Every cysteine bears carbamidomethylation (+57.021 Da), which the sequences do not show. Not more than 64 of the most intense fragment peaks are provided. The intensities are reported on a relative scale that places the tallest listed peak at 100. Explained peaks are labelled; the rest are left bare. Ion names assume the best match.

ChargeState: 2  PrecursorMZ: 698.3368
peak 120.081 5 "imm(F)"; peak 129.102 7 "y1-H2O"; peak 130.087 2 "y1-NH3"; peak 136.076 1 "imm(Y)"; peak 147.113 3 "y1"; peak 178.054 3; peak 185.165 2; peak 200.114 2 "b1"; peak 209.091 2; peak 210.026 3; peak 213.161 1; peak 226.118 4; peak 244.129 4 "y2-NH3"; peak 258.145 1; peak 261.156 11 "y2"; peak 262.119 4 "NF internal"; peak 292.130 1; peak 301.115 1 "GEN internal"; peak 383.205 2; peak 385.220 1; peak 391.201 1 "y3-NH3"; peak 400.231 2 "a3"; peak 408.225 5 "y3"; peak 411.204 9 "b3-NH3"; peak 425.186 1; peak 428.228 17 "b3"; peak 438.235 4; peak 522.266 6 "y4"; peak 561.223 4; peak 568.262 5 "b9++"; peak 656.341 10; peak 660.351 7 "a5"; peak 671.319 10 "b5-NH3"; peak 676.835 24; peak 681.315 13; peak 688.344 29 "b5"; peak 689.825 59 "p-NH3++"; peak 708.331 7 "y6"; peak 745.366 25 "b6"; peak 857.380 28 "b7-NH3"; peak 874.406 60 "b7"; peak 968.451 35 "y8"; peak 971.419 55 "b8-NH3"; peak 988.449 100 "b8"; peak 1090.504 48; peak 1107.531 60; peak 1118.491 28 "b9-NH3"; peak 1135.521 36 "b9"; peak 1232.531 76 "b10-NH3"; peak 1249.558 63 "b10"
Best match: [+43.0058]-RVEPYGENFNK (prob. 0.60)
Observed mass: 1394.659 Da

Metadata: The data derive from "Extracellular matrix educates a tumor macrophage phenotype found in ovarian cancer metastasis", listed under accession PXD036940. The sample under study is from Homo sapiens. Sample conditions: clinical group: ovarian cancer metastasis; extract: ECM enrichment, urea solubilization, trypsin digest. Proteolysis: trypsin. The instrument used was Q Exactive.